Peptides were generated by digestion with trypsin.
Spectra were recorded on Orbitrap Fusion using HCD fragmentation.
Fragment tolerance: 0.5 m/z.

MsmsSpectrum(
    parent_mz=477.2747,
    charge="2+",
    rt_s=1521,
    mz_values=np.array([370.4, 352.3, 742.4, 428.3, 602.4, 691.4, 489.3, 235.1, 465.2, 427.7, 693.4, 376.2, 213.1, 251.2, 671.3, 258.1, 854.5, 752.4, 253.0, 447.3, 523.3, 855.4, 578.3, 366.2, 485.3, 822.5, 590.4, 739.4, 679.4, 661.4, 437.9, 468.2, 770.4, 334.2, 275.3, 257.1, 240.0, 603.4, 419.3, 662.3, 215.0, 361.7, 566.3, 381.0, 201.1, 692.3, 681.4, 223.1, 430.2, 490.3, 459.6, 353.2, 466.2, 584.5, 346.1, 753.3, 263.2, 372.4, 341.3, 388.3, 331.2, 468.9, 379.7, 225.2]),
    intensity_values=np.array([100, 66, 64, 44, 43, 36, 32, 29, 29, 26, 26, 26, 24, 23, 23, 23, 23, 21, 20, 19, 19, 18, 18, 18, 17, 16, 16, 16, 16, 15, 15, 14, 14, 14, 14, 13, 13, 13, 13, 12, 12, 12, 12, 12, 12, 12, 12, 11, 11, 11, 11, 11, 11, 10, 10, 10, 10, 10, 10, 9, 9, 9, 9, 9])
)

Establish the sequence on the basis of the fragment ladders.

Precursor m/z 477.2747 at 2+ works out to 952.535 Da neutral mass.

y series, reading in from the C-terminus, initial value water plus a proton (19.018):
y2 275.3: +256.3 = perhaps K/Q + K/Q
y3 376.2: +100.9 = T
y4 489.3: +113.1 = L/I
y5 602.4: +113.1 = L/I
y6 739.4: +137.0 = H
y7 854.5: +115.1 = D
What remains between the final y ion and the whole peptide (MH+)? 99.0 = V

Reading the b ions from the N-terminus, with a proton (1.007) as the start:
b2 215.0: +214.0 = possibly D + V, or L/I + T (order not shown)
b3 352.3: +137.3 = H
b4 465.2: +112.9 = L/I
b5 578.3: +113.1 = L/I
b6 679.4: +101.1 = T
The last b ion falls 256.1 short of MH+ minus water, which corresponds to perhaps K/Q + K/Q

Partial sequence: VDHLLT[256.3 Da]. Leu and Ile weigh the same, so both are written L.

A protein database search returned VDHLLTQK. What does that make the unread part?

Gap 256.3 -> QK (256.154)
Whole peptide: calculated 952.534 Da, measured 952.535.

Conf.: very high
Peak annotations:
- y6 2+, 370.4
- b3, 352.3
- y5, 602.4
- y4, 489.3
- b4, 465.2
- y3, 376.2
- y7, 854.5
- b4-H2O, 447.3
- b5, 578.3
- y6, 739.4
- b6, 679.4
- b6-H2O, 661.4
- b3-H2O, 334.2
- y2, 275.3
- y5 iso1, 603.4
- b2, 215.0
- y4 iso1, 490.3
- b3 iso1, 353.2
- b4 iso1, 466.2